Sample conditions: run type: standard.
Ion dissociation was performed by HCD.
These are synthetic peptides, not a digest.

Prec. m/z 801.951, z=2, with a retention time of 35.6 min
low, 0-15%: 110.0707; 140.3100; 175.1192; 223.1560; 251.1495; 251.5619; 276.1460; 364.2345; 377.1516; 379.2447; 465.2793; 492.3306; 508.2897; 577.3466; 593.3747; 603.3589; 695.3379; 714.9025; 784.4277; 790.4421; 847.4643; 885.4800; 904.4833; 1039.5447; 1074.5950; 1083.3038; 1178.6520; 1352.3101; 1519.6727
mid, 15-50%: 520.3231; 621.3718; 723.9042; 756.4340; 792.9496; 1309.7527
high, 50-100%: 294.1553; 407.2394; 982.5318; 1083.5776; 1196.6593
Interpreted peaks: 110.0707 (imm H), 175.1192 (y1), 223.1560 (internal-HI-CO), 251.1495 (internal-HI), 276.1460 (b3-H2O), 294.1553 (b3), 364.2345 (internal-HIL), 379.2447 (a4), 407.2394 (b4), 465.2793 (internal-HILT), 492.3306 (a5), 520.3231 (b5), 593.3747 (a6), 603.3589 (b6-H2O), 621.3718 (b6), 714.9025 (b14^2), 723.9042 (y13^2), 756.4340 (y7), 792.9496 (prec-H2O^2), 847.4643 (b8), 885.4800 (y8), 982.5318 (y9), 1083.5776 (y10), 1178.6520 (y11-H2O), 1196.6593 (y11), 1309.7527 (y12)
Interpretation: GVHILTPEPGNVTIR
Estimated probability: 99%
Alternative assignments: none
Stretches of unproven order: G1-V2, P9-I14